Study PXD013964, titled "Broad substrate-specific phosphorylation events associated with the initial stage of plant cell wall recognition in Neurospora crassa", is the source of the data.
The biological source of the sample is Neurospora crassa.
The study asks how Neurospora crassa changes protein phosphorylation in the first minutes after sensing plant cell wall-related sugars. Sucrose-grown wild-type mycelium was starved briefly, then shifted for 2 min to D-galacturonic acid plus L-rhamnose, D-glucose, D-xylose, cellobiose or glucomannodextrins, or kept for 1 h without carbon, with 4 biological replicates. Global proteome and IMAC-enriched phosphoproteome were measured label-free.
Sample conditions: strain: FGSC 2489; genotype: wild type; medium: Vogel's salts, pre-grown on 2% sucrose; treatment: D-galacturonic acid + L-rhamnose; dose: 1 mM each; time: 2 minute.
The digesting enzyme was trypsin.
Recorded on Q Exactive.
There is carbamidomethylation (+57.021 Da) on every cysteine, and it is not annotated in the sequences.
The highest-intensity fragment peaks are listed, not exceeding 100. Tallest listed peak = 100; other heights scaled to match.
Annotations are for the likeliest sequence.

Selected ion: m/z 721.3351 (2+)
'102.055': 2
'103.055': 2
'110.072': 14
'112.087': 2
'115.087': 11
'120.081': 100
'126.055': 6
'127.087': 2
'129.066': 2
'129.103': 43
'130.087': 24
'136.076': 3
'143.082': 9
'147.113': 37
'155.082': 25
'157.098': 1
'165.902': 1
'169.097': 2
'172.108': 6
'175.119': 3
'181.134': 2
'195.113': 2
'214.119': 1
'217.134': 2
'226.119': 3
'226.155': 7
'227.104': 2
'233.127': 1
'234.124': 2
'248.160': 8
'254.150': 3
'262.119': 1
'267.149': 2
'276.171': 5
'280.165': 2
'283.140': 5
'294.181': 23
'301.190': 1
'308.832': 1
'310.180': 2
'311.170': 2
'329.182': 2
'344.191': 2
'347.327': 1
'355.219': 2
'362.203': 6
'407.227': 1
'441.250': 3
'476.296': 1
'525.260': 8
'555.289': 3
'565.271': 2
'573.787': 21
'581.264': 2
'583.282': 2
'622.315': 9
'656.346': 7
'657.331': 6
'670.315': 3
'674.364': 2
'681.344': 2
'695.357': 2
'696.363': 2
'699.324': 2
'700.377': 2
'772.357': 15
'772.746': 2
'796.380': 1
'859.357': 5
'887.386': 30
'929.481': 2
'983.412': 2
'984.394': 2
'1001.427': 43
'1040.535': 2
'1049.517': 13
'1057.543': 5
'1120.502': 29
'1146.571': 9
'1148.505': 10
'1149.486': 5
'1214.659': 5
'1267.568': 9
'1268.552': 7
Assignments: [(147.113, "y1 +K"), (294.181, "y2 +F"), (441.250, "y3 +F"), (555.289, "y4 +N"), (670.315, "y5 +D"), (143.082, "b2 +AA"), (214.119, "b3 +A"), (657.331, "b7"), (772.357, "b8 +D"), (887.386, "b9 +D"), (1001.427, "b10 +N"), (1148.505, "b11 +F"), (129.103, "y1-H2O"), (130.087, "y1-NH3"), (276.171, "y2-H2O"), (983.412, "b10-H2O"), (984.394, "b10-NH3"), (115.087, "a2"), (1120.502, "a11"), (129.066, "internal AG"), (234.124, "internal NF-CO"), (262.119, "internal NF"), (102.055, "immonium E"), (112.087, "immonium R-NH3"), (120.081, "immonium F")]
Shortlist:
1. AAAGRTEDDNFFK (almost certain, 99%)
Mods: none
Precursor mass error: -5.3 ppm
Bond coverage: 8 of 12
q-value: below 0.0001
Protein match: Zuotin (NCU03009, Q1K934)
Organism: Neurospora crassa
Neutral mass: 1440.656 Da